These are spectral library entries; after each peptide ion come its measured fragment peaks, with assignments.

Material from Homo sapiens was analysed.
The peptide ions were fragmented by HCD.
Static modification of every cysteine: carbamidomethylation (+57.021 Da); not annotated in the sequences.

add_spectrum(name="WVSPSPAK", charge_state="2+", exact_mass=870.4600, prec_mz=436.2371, productMz=[102.0549,110.0711,120.0805,127.0862,129.1022,130.0649,130.0864,132.0808,136.0754,147.1127,157.0973,159.0916,166.0524,166.0871,169.0962,170.0600,185.0916,186.1276,187.0869,187.1079,213.1380,215.1014,215.1305,218.1502,241.1335,250.1462,256.1509,258.1599,269.1287,272.1254,286.1547,297.1932,303.1116,310.1546,315.2026,338.1499,352.8625,353.1816,356.1624,357.6910,358.1849,373.1891,379.2013,384.2238,391.8882,402.2344,412.2186,418.7189,427.7236,440.2132,457.2521,481.2776,499.2874,518.2535,520.2768,540.2378,542.3689,556.3115,568.3104,586.3190,667.3774,671.3477,685.3861,723.3643], RelativeIntensity=[4,6,4,3,22,13,5,14,5,10,5,51,2,2,2,41,7,11,7,5,9,2,3,3,29,4,2,72,10,2,10,4,3,6,48,2,4,3,4,3,3,2,10,3,4,16,4,5,20,3,3,3,33,3,5,4,2,2,6,100,5,5,43,6], label=["","","","","y1-H2O+","","y1-NH3+","","","y1+","internal-SP-CO","immonium W","","","internal-PA","","internal-SP","","","internal-VS","","","","y2+","","y5++","","a2+","","internal-SPS","b2+","y3-H2O+","","","y3+","","","internal-PSPA","","","","b3+","","y4-H2O+","","y4+","","","precursor-NH3++","","","y5-H2O+","y5+","","","","","","y6-H2O+","y6+","y7-H2O+","","y7+",""])
Conf.: 0.99

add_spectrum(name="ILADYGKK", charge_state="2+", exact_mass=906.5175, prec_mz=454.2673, productMz=[120.0813,122.0822,129.1030,130.0869,134.9939,136.0763,145.0328,147.1133,157.1344,185.1296,186.1243,199.1815,213.9943,227.1765,229.1201,243.1101,251.1037,257.1985,275.2099,279.0979,300.1571,327.0795,332.2305,336.1195,342.1744,349.1883,350.1357,364.1169,367.1996,369.1262,397.7248,407.1562,435.2272,436.1163,463.2191,464.2193,464.9716,465.9577,477.2861,495.2951,517.2450,520.2449,535.2543,553.2657,610.3237,648.3414,663.3504,681.3593,784.9468,794.4443], RelativeIntensity=[2,1,42,4,4,10,1,7,2,1,24,92,2,23,1,2,1,4,7,1,6,4,9,2,2,14,2,2,3,6,1,7,2,1,1,1,8,4,2,72,1,5,5,5,13,1,7,100,1,43], label=["","","y1-H2O+","y1-NH3+","","immonium Y","","y1+","internal-LA-CO","internal-LA","internal-GK","a2+","","b2+","","","internal-DY-CO","y2-H2O+","y2+","internal-DY","internal-LAD","","y3+","internal-DYG","","internal-YGK","internal-ADY","","","","y7++","internal-ADYG","","","internal-LADY","internal-DYGK","","","y4-H2O+","y4+","","","","","y5+","","y6-H2O+","y6+","","y7+"])
Conf.: 0.99

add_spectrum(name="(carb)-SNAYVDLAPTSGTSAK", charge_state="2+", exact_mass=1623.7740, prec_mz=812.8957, productMz=[120.0806,127.0865,129.1020,136.0754,147.1125,152.0565,157.0971,158.0925,169.0969,175.1192,184.0713,199.1075,202.0826,206.4293,209.1396,227.0771,237.1341,245.0878,273.1189,288.1300,300.1545,302.1611,303.1774,305.1830,316.1249,329.1814,357.2239,371.1920,462.1635,463.2516,479.1874,513.2295,549.8012,550.2853,562.2922,578.2572,693.2853,699.3024,703.3139,730.3741,748.3833,790.7324,796.3957,801.4135,819.4213,871.2808,932.5110,943.4920,970.4360,998.5682,1035.0341,1047.5319,1067.0295,1085.0684,1101.5048,1112.6106,1128.5938,1141.2666,1146.6119,1227.8768,1309.6777,1321.7516,1345.7283,1348.3737], RelativeIntensity=[5,7,11,12,12,7,6,7,12,13,6,6,5,5,28,24,12,25,6,9,6,6,9,6,100,22,6,7,6,8,24,5,6,10,5,8,5,11,5,16,55,7,7,13,17,4,7,7,5,9,10,17,8,7,5,6,6,4,11,5,9,7,5,5], label=["","","y1-H2O+","immonium Y","y1+","","","","internal-AP","","","internal-PT","","","","b2-H2O+","","b2+","","a3+","internal-DLA","","","y3+","b3+","","","","b4-NH3+","y5+","b4+","","","y6+","","b5+","b6+","","","y8-H2O+","y8+","","","y9-H2O+","y9+","","y10+","","","","","y11+","","","","","y12-H2O+","","y12+","","y13+","","",""])
Conf.: 0.99

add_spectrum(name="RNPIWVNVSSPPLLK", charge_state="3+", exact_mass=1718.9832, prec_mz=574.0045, productMz=[120.0816,129.1027,130.0655,145.0979,147.1134,159.0921,173.0928,175.1195,186.1241,187.0871,196.1342,214.1192,214.1443,227.1525,240.1965,271.1513,308.1977,309.2183,327.2284,334.1871,337.2128,355.2237,369.2248,383.7220,395.2314,400.1980,412.2448,421.2831,436.2328,439.2908,440.7438,453.2932,470.3351,481.2892,483.3196,490.2784,511.3172,530.7965,549.3757,550.2854,564.7607,565.7961,567.3884,595.3483,614.3334,637.3030,639.3871,640.3767,654.4192,667.3688,736.3758,738.4424,741.4518,766.4366,775.3868,776.3663,793.3959,840.5192,876.3349,880.4807,906.4780,937.5358,954.5629,975.4045], RelativeIntensity=[3,4,5,2,3,13,5,3,6,5,2,7,8,3,4,4,4,5,87,6,2,18,6,2,2,3,21,3,2,3,3,5,4,25,5,3,4,5,3,4,2,2,29,2,2,32,5,2,15,34,8,4,34,16,2,4,100,7,5,23,3,3,8,2], label=["","y1-H2O+","","","y1+","immonium W","","","","","","","","","","b2+","internal-PPL","","","b5++","","","","b6++","internal-SPPL","internal-WVN","","internal-PPLL","","","b7++","a4+","y4+","b4+","","b8++","","","","","","","y5+","","","","","","y6+","b5+","","a6+","y7+","b6+","","","","y8+","","b7+","","y9-NH3+","y9+",""])
Conf.: 0.99